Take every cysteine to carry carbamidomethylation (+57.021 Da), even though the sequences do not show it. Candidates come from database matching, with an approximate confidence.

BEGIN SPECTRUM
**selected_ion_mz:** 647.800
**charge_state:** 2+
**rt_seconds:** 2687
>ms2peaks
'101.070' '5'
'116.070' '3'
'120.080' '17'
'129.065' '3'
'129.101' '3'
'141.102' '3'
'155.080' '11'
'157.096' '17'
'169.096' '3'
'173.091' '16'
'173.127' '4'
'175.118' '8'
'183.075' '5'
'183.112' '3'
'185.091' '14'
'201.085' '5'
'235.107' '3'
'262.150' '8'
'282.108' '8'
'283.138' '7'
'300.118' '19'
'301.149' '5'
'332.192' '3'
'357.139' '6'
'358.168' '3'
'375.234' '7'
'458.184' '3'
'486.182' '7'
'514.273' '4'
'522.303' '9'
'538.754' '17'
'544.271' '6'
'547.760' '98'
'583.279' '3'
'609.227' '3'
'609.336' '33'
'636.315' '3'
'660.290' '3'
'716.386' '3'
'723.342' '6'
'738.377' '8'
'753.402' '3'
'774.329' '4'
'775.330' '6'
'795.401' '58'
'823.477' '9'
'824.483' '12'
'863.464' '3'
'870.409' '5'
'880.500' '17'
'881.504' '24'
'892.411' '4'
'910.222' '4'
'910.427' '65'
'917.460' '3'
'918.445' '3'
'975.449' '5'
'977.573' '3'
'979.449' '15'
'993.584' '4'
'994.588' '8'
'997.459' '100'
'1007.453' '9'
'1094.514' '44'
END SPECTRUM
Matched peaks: 120.080 -> immonium F, 141.102 -> int AP-CO, 157.096 -> int PS-CO, 169.096 -> int AP, 173.091 -> a2, 175.118 -> y1, 183.075 -> b2-H2O, 185.091 -> int PS, 201.085 -> b2, 235.107 -> int SF, 262.150 -> y2, 282.108 -> int PSD-H2O, 300.118 -> int PSD, 357.139 -> int PSDG, 375.234 -> y3, 486.182 -> int PSDGE, 522.303 -> y4, 538.754 -> y10-H2O++, 547.760 -> y10++, 583.279 -> y11++, 609.336 -> y5, 738.377 -> y6, 795.401 -> y7, 892.411 -> y8-H2O, 910.427 -> y8, 979.449 -> y9-H2O, 997.459 -> y9, 1094.514 -> y10
Top hit: EAPSDGESFLSR
Reliability: very high
Modifications: none | Share of listed intensity explained: 75% | Bond coverage: 11 of 11 | Source protein: Uncharacterized protein (TGME49_255160, S8F0C2) | Location: 52-63 | Residues whose order the peaks leave open: none
Looks chimeric with: ATQLGPLVRPQN/2 at m/z 647.37, with 301.149 -> b3, 514.273 -> y4, 823.477 -> y7, 880.500 -> y8, 993.584 -> y9

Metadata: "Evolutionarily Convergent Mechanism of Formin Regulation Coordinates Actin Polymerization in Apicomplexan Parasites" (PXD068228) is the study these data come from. Species of origin: Toxoplasma gondii ME49. The sample: strain: ME49; extract: in-gel tryptic digest. Protease: trypsin. Tandem mass spectra were obtained on Orbitrap Eclipse.